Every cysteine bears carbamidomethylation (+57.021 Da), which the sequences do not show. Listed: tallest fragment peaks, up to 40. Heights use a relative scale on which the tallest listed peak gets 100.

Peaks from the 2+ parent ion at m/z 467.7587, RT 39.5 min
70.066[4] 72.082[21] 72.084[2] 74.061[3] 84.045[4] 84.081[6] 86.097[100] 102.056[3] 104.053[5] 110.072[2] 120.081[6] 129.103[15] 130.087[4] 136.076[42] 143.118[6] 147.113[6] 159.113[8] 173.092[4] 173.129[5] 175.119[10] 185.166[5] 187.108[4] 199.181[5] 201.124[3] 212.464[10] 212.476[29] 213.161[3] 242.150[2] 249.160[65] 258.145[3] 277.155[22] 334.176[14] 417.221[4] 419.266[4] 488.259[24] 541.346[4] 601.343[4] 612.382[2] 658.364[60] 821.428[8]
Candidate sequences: {"IYGIANQR": "99%"}
Monoisotopic mass: 933.5032 Da
Explained intensity: 68%
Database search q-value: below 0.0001
From protein: Pentafunctional AROM polypeptide (CNAG_03701, J9VIG8)
Observed mass: 933.503 Da
Fragment assignments:
70.066[4](n/a) 72.082[21](n/a) 72.084[2](n/a) 74.061[3](n/a) 84.045[4](imm(Q-17)) 84.081[6](n/a) 86.097[100](imm(L/I)) 102.056[3](n/a) 104.053[5](n/a) 110.072[2](n/a) 120.081[6](n/a) 129.103[15](n/a) 130.087[4](n/a) 136.076[42](imm(Y)) 143.118[6](n/a) 147.113[6](n/a) 159.113[8](n/a) 173.092[4](n/a) 173.129[5](n/a) 175.119[10](y1) 185.166[5](n/a) 187.108[4](n/a) 199.181[5](n/a) 201.124[3](n/a) 212.464[10](n/a) 212.476[29](n/a) 213.161[3](n/a) 242.150[2](internal-GIA) 249.160[65](a2) 258.145[3](n/a) 277.155[22](b2) 334.176[14](b3) 417.221[4](y3) 419.266[4](n/a) 488.259[24](y4) 541.346[4](n/a) 601.343[4](y5) 612.382[2](n/a) 658.364[60](y6) 821.428[8](y7)

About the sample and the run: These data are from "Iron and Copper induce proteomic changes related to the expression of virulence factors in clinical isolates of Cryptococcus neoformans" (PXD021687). The sample analysed here came from Cryptococcus neoformans VNI. Sample conditions: strain: clinical isolate 2807 (VNI); material: cytoplasmic protein extract of yeast cells; medium: minimal medium. Enzyme: trypsin. Recorded on Q Exactive HF.